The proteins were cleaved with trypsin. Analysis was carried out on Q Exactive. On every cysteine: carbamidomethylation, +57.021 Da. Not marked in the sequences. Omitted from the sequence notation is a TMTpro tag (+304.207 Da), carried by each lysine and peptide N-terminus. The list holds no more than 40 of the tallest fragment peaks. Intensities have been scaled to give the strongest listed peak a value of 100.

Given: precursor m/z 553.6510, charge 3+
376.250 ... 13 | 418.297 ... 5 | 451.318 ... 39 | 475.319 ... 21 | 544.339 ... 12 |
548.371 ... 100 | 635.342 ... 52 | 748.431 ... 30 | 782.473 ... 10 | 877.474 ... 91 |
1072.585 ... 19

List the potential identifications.
AVCLEFSPK (prob. 99%)

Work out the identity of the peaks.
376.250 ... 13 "b1+" | 418.297 ... 5 "?" | 451.318 ... 39 "y1+" | 475.319 ... 21 "b2+" | 544.339 ... 12 "?" |
548.371 ... 100 "y2+" | 635.342 ... 52 "b3+" | 748.431 ... 30 "b4+" | 782.473 ... 10 "y4+" | 877.474 ... 91 "b5+" |
1072.585 ... 19 "?"

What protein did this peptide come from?
Eukaryotic translation initiation factor 2A (EIF2A, Q9BY44), residues 78 to 86.